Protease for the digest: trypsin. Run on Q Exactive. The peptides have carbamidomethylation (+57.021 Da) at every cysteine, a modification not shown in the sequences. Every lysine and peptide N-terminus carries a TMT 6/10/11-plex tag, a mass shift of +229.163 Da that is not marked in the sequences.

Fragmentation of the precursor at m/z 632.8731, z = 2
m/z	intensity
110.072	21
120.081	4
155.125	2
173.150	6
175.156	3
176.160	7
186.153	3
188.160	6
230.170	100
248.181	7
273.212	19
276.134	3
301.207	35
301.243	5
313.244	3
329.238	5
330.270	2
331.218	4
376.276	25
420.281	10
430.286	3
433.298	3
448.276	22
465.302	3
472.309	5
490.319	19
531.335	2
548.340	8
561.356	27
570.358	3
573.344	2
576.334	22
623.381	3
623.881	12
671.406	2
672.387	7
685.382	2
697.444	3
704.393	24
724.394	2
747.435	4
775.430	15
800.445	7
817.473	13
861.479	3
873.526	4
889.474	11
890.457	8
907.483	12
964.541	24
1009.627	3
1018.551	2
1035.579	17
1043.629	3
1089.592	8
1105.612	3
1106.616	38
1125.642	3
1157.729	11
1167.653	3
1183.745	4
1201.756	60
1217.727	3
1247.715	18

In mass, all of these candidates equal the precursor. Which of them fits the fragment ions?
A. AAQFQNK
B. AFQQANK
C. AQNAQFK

Option B. For the b and y ions, the match counts are 6 for A, 11 for B and 4 for C.

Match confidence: confident
Peak identities:
120.08 immonium F
230.17 tag ion
273.21 a1
276.13 int FQ
301.21 b1
376.28 y1
420.28 a2
448.28 b2
472.31 y2-H2O
490.32 y2
548.34 a3
561.36 y3
576.33 b3
671.41 y4-H2O
672.39 y4-NH3
704.39 b4
747.44 a5
775.43 b5
800.45 y5-NH3
817.47 y5
861.48 a6
889.47 b6
964.54 y6